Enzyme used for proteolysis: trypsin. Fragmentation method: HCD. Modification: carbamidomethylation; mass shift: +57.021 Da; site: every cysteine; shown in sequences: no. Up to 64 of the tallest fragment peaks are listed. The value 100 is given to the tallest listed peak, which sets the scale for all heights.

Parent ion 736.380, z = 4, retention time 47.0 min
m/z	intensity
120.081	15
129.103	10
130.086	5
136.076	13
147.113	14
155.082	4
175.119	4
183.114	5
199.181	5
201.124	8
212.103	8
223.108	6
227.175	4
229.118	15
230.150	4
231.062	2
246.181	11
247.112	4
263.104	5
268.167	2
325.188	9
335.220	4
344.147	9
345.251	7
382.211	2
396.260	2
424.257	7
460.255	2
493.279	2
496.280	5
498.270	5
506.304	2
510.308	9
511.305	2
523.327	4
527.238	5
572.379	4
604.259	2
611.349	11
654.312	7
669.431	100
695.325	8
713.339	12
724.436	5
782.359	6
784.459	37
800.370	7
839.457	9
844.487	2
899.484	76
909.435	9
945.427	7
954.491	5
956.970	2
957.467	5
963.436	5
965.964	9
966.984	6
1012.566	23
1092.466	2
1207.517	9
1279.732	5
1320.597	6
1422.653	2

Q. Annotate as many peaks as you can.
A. 147.113 (y1 +K), 246.181 (y2 +V), 345.251 (y3 +V), 572.379 (y5 +NL), 669.431 (y6 +P), 335.220 (y6(2+)), 784.459 (y7 +D), 899.484 (y8 +D), 1012.566 (y9 +L), 1279.732 (y12 +PGL), 527.238 (b4), 713.339 (b6 +SV), 800.370 (b7 +S), 963.436 (b8 +Y), 1092.466 (b9 +Q[Deamidated]), 1207.517 (b10 +D), 604.259 (b10(2+)), 1320.597 (b11 +L), 909.435 (b16(2+)), 965.964 (b17(2+) +L), 129.103 (y1-H2O), 130.086 (y1-NH3), 498.270 (y9-NH3(2+)), 695.325 (b6-H2O), 782.359 (b7-H2O), 945.427 (b8-H2O), 956.970 (b17-H2O(2+)), 957.467 (b17-NH3(2+)), 155.082 (internal PG), 199.181 (internal LL-CO), 201.124 (internal DL-CO), 212.103 (internal NP), 227.175 (internal LL), 229.118 (internal DL), 230.150 (internal TK), 231.062 (internal DD), 268.167 (internal PGL), 325.188 (internal PNL), 344.147 (internal LDD), 382.211 (internal NPGL), 424.257 (internal PNLV), 496.280 (internal PGLLD), 523.327 (internal PNLVV), 120.081 (imm F), 136.076 (imm Y)

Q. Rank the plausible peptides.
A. FNQHSVSYQ[Deamidated]DLTKNPGLLDDPNLVVK - 0.98

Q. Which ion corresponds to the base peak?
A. The identity of the m/z 669.431 peak is y6: the last 6 residues (PNLVVK), charge 1+.

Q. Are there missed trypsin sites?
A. Yes: after K13 (1 in all).

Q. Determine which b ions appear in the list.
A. b4, b6, b7, b8, b9, b10, b11, b16 and b17.